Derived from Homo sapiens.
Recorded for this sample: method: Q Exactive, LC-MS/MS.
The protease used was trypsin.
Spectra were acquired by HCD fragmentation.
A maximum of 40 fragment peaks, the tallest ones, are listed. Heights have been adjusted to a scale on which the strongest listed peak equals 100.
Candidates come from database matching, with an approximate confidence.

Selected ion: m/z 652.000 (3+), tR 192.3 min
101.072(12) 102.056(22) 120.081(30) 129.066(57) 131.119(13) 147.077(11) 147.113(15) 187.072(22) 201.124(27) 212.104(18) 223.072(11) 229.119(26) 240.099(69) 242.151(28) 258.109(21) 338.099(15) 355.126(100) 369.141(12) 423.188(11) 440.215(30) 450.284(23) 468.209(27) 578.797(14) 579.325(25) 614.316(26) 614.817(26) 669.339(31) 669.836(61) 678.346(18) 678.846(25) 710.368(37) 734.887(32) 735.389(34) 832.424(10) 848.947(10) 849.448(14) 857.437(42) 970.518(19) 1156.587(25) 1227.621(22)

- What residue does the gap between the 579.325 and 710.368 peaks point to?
  Observed difference: 131.043. Matching residue: methionine (M). Residue mass: 131.040.

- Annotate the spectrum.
  b3-H2O = 355.13, b2-H2O = 240.10, y11-NH3 2+ = 669.84, internal AG = 129.07, y6 = 857.44, y5 = 710.37, y12 2+ 13C = 735.39, y12 2+ = 734.89, y11-H2O 2+ = 669.34, Imm-F = 120.08, internal LQ = 242.15, b4-H2O = 468.21, internal DL-CO = 201.12, y10 2+ 13C = 614.82, internal DL = 229.12, y10 2+ = 614.32, y11 2+ 13C = 678.85, y4 = 579.33, y9 = 1156.59, y3 = 450.28, y10 = 1227.62, a1 = 102.06, internal GE = 187.07, b2 = 258.11, y7 = 970.52, y11 2+ = 678.35, y1 = 147.11, y9 2+ = 578.80, y14 2+ 13C = 849.45, Imm-Q = 101.07, y14 2+ = 848.95

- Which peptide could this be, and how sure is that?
  EQDLLQAGELFMEFRK
Estimated probability: 99%